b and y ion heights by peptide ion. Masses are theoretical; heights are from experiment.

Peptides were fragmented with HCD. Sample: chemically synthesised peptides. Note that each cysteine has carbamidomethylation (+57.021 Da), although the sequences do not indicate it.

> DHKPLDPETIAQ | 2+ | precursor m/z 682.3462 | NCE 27
    147.076,94 = y_1
    218.114,100 = y_2
    253.093,34 = b_2
    331.198,8 = y_3
    381.188,23 = b_3
    432.245,7 = y_4
    466.727,6 = b_8^2
    517.251,64 = b_9^2
    573.793,62 = b_10^2
    591.325,14 = b_5
    609.312,61 = b_11^2
    624.833,8 = y_11^2
    658.341,36 = y_6
    706.352,48 = b_6
    932.447,9 = b_8
    983.504,10 = y_9
    1033.495,19 = b_9
    1111.599,9 = y_10
    1146.579,41 = b_10
    1217.616,31 = b_11

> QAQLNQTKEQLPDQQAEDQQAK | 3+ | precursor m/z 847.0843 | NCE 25
    147.113,4 = y_1
    200.103,12 = b_2
    218.150,6 = y_2
    328.162,16 = b_3
    346.208,4 = y_3
    395.190,1 = y_7^2
    441.246,6 = b_4
    459.220,1 = y_8^2
    474.267,9 = y_4
    521.270,5 = b_9^2
    523.249,3 = y_9^2
    555.289,4 = b_5
    585.299,17 = b_10^2
    589.294,7 = y_5
    629.289,100 = y_11^2
    641.841,13 = b_11^2
    683.347,4 = b_6
    685.831,15 = y_12^2
    690.367,2 = b_12^2
    718.337,14 = y_6
    747.881,2 = b_13^2
    784.395,2 = b_7
    789.374,26 = y_7
    811.910,2 = b_14^2
    814.382,1 = y_14^2
    875.940,3 = b_15^2
    878.429,4 = y_15^2
    911.458,1 = b_16^2
    912.490,1 = b_8
    917.432,11 = y_8
    928.953,7 = y_16^2
    975.979,1 = b_17^2
    992.982,5 = y_17^2
    1033.493,1 = b_18^2
    1041.532,5 = b_9
    1045.491,7 = y_9
    1050.004,14 = y_18^2
    1097.522,1 = b_19^2
    1106.546,9 = y_19^2
    1160.518,6 = y_10
    1161.552,4 = b_20^2
    1169.591,4 = b_10
    1170.575,12 = y_20^2
    1197.070,1 = b_21^2
    1206.094,2 = y_21^2
    1257.571,63 = y_11
    1282.675,15 = b_11
    1370.655,3 = y_12
    1494.755,1 = b_13
    1498.713,1 = y_13
    1627.756,1 = y_14

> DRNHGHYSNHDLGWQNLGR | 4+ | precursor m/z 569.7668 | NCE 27
    175.119,5 = y_1
    232.140,8 = y_2
    262.122,3 = b_4^2
    345.224,6 = y_3
    359.162,12 = b_6^2
    387.206,3 = y_6^2
    406.843,8 = b_10^3
    440.694,5 = b_7^2
    445.185,100 = b_11^3
    459.267,30 = y_4
    472.259,2 = y_8^2
    482.880,24 = b_12^3
    501.887,28 = b_13^3
    523.237,4 = b_4
    541.232,11 = b_9^2
    563.914,17 = b_14^3
    566.269,6 = y_14^3
    580.259,5 = b_5
    585.277,4 = y_15^3
    587.326,31 = y_5
    606.600,14 = b_15^3
    609.761,8 = b_10^2
    667.274,26 = b_11^2
    698.839,3 = y_12^2
    723.817,8 = b_12^2
    752.327,34 = b_13^2
    773.405,18 = y_6
    780.371,12 = y_13^2
    830.427,43 = y_7
    845.367,10 = b_14^2
    909.396,3 = b_15^2
    943.511,12 = y_8
    1058.538,3 = y_9
    1333.542,2 = b_11

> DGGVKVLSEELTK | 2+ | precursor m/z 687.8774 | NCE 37
    147.113,72 = y_1
    173.056,13 = b_2
    230.077,100 = b_3
    248.160,75 = y_2
    329.146,25 = b_4
    361.245,22 = y_3
    490.287,18 = y_4
    523.808,18 = y_9^2
    556.309,45 = b_6
    630.364,19 = y_12^2
    669.393,19 = b_7
    706.362,34 = y_6
    819.446,65 = y_7
    885.468,12 = b_9
    918.514,57 = y_8
    1014.510,28 = b_10
    1046.609,25 = y_9
    1127.594,9 = b_11

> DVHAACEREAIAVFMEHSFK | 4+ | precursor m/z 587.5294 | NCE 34
    147.113,50 = y_1
    212.103,5 = b_4^2
    215.103,6 = b_2
    294.181,10 = y_2
    352.162,26 = b_3
    381.213,18 = y_3
    389.681,9 = y_6^2
    423.199,8 = b_4
    463.215,25 = y_7^2
    518.272,12 = y_4
    534.730,8 = b_9^2
    570.249,75 = b_10^2
    604.810,25 = y_10^2
    626.791,49 = b_11^2
    647.315,26 = y_5
    662.309,100 = b_12^2
    711.672,11 = y_18^3
    711.843,24 = b_13^2
    778.355,31 = y_6
    925.424,38 = y_7

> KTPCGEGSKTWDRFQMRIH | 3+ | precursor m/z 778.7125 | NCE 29
    156.077,59 = y_1
    230.150,13 = b_2
    494.269,9 = y_7^2
    695.346,3 = y_10^2
    831.420,17 = y_13^2
    831.429,17 = y_6
    895.941,5 = y_14^2
    924.452,34 = y_15^2
    1004.467,26 = y_16^2
    1052.994,100 = y_17^2
    1090.030,11 = b_18^2
    1103.518,18 = y_18^2

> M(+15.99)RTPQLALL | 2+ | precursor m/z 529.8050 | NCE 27
    132.102,11 = y_1
    245.186,29 = y_2
    304.144,1 = b_2
    315.655,10 = b_5^2
    316.223,3 = y_3
    372.197,44 = b_6^2
    405.191,1 = b_3
    407.716,74 = b_7^2
    429.307,1 = y_4
    464.258,19 = b_8^2
    630.303,22 = b_5
    743.387,26 = b_6
    814.424,100 = b_7
    927.508,17 = b_8

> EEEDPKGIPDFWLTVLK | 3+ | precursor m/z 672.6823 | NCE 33
    147.113,47 = y_1
    259.092,21 = b_2
    260.197,62 = y_2
    359.265,14 = y_3
    460.313,78 = y_4
    511.289,10 = y_8^2
    559.816,52 = y_9^2
    573.397,100 = y_5
    757.443,18 = y_13^2
    759.476,83 = y_6
    785.331,20 = b_7
    898.415,28 = b_8
    906.545,47 = y_7
    1021.572,49 = y_8
    1110.495,14 = b_10
    1118.625,79 = y_9
    1257.563,8 = b_11
    1288.730,13 = y_11

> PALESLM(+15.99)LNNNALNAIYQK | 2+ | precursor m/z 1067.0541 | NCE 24
    147.113,10 = y_1
    169.097,11 = b_2
    275.171,23 = y_2
    282.181,18 = b_3
    411.224,33 = b_4
    438.235,100 = y_3
    498.256,14 = b_5
    551.319,24 = y_4
    611.340,13 = b_6
    622.356,20 = y_5
    736.399,31 = y_6
    758.375,20 = b_7
    849.483,18 = y_7
    871.459,20 = b_8
    920.520,12 = y_8
    983.009,7 = y_17^2
    985.502,15 = b_9
    1034.563,14 = y_9
    1099.545,10 = b_10
    1148.606,15 = y_10
    1262.649,38 = y_11
    1284.625,12 = b_12
    1375.733,19 = y_12
    1397.709,11 = b_13
    1522.768,19 = y_13
    1582.789,10 = b_15
    1635.852,7 = y_14
    1695.873,10 = b_16
    1722.884,8 = y_15

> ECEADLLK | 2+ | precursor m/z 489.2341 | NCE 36
    147.113,100 = y_1
    260.197,100 = y_2
    290.081,24 = b_2
    373.281,53 = y_3
    419.123,1 = b_3
    424.713,6 = y_7^2
    488.308,46 = y_4
    559.345,83 = y_5
    605.187,1 = b_5
    688.388,83 = y_6
    848.418,10 = y_7

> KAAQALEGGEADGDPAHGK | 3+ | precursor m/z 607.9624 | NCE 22
    147.113,3 = y_1
    200.139,5 = b_2
    204.134,26 = y_2
    255.145,100 = y_5^2
    271.176,6 = b_3
    292.182,3 = b_6^2
    341.169,27 = y_7^2
    356.703,5 = b_7^2
    385.214,6 = b_8^2
    398.683,20 = y_8^2
    399.235,7 = b_4
    413.725,8 = b_9^2
    434.201,67 = y_9^2
    470.272,16 = b_5
    478.246,58 = b_10^2
    498.723,11 = y_10^2
    509.283,65 = y_5
    513.764,38 = b_11^2
    527.233,15 = y_11^2
    555.744,31 = y_12^2
    571.278,42 = b_12^2
    583.356,28 = b_6
    599.789,9 = b_13^2
    620.265,17 = y_13^2
    624.310,13 = y_6
    657.302,43 = b_14^2
    676.807,11 = y_14^2
    681.331,52 = y_7
    741.347,4 = b_16^2
    769.420,12 = b_8
    776.355,3 = y_16^2
    796.358,70 = y_8
    809.876,34 = b_17^2
    811.874,14 = y_17^2
    826.442,22 = b_9
    838.387,5 = b_18^2
    847.392,25 = y_18^2
    867.396,41 = y_9
    955.484,42 = b_10
    1026.521,7 = b_11
    1110.481,7 = y_12
    1141.548,10 = b_12
    1313.597,21 = b_14